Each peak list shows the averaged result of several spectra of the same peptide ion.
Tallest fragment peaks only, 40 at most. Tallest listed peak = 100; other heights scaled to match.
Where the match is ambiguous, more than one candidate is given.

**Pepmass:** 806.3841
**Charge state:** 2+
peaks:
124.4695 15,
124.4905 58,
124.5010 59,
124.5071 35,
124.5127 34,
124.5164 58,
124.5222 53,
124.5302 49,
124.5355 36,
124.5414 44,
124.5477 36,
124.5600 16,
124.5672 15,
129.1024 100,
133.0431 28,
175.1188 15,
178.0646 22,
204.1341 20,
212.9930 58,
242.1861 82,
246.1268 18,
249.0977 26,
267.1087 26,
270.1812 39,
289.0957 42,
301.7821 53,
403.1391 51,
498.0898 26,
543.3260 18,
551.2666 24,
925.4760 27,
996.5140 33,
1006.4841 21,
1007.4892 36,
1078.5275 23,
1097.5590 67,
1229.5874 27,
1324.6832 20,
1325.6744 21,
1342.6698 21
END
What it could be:
1. EHGVDNDATLENLGK, 60%
Explained peaks: 129.10 [y1-H2O] | 267.11 [b2] | 249.10 [b2-H2O] | 204.13 [y2]

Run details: Organism: Escherichia coli. Fragmentation | HCD.